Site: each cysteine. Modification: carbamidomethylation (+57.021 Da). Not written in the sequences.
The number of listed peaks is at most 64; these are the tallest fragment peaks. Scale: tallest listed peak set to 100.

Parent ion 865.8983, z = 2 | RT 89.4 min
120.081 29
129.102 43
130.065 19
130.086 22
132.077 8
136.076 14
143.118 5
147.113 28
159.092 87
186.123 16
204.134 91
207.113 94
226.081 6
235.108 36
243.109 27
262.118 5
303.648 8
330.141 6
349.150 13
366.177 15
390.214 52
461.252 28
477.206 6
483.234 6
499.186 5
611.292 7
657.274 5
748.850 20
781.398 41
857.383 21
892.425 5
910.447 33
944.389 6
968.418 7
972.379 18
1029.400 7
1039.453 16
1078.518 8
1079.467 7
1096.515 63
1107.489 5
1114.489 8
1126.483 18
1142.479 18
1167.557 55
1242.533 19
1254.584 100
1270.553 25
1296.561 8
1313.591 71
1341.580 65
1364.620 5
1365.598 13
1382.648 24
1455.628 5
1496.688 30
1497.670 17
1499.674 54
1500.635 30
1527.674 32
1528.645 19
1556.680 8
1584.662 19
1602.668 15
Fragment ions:
147.113  y1
204.134  y2
390.214  y3
461.252  y4
910.447  y8
1096.515  y9
1167.557  y10
1254.584  y11
1382.648  y12
1496.688  y13
748.850  y13^2+
235.108  b2
349.150  b3
477.206  b4
972.379  b8
1029.400  b9
1142.479  b10
1270.553  b11
1341.580  b12
1527.674  b13
1584.662  b14
129.102  y1-18
130.086  y1-17
186.123  y2-18
892.425  y8-18
1078.518  y9-18
1364.620  y12-18
1365.598  y12-17
207.113  a2
944.389  a8
1114.489  a10
1313.591  a12
1499.674  a13
1556.680  a14
857.383  parent-17^2+
243.109  internal NQ
262.118  internal FN
330.141  internal NQS
120.081  immonium F
159.092  immonium W
Candidate: SFNQSAWEGLQAWGK with a sodium ion in place of a proton (+21.982 Da); the site is not settled
Est. probability: 90%
Close rivals: n/a
Species: Streptococcus mutans
Precursor neutral mass: 1729.782 Da

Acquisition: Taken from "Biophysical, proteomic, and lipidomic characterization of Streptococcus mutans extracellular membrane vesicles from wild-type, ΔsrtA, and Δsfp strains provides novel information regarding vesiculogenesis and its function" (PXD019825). The sample is from Streptococcus mutans serotype C. Streptococcus mutans wild type and deletion mutants of sortase A and the 4'-phosphopantetheinyl transferase Sfp were compared. These runs are the proteomes of cytoplasmic membrane preparations from each strain. The design tests how the gene deletions change the membrane proteome. Recorded for this sample: material: cytoplasmic membrane; medium: Terleckyj defined medium; genotype: srtA deletion. Proteins were cut into peptides with trypsin. Spectrometer: Q Exactive HF.